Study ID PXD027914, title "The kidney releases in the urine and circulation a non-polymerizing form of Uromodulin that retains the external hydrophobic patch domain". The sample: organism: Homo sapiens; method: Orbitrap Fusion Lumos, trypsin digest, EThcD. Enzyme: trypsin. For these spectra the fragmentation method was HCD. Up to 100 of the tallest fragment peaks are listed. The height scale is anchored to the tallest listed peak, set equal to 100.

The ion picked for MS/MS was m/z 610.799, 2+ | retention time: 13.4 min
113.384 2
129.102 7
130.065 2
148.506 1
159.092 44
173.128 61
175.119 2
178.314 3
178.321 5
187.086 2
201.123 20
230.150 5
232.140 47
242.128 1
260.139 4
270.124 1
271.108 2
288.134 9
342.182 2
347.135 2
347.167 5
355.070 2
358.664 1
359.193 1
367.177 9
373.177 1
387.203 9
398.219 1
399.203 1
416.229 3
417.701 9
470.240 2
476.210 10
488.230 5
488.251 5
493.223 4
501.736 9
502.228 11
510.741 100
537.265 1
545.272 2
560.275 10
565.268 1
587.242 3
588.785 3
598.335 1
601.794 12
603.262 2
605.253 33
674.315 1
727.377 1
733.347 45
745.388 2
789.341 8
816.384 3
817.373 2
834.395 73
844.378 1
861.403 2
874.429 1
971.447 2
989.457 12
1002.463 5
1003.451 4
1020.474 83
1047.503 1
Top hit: TVWTKEEDGR, probability 99%
PTMs: none
Intensity explained: 92%
Cleavages seen: 9 of 9
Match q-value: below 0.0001
Neutral mass: 1219.583 Da
Order not shown by the fragments: none
Fragment matches: 175.119 = y1, 232.140 = y2, 347.167 = y3, 476.210 = y4, 605.253 = y5, 733.347 = y6, 367.177 = y6^2, 834.395 = y7, 417.701 = y7^2, 1020.474 = y8, 510.741 = y8^2, 560.275 = y9^2, 201.123 = b2, 387.203 = b3, 488.251 = b4, 745.388 = b6, 874.429 = b7, 989.457 = b8, 587.242 = y5-H2O, 358.664 = y6-NH3^2, 816.384 = y7-H2O, 817.373 = y7-NH3, 1002.463 = y8-H2O, 1003.451 = y8-NH3, 501.736 = y8-H2O^2, 502.228 = y8-NH3^2, 470.240 = b4-H2O, 598.335 = b5-H2O, 727.377 = b6-H2O, 971.447 = b8-H2O, 173.128 = a2, 601.794 = prec-H2O^2, 230.150 = internal TK, 260.139 = internal WT-CO, 270.124 = internal WT-H2O, 288.134 = internal WT, 359.193 = internal TKE, 398.219 = internal WTK-H2O, 416.229 = internal WTK, 545.272 = internal WTKE, 159.092 = imm. W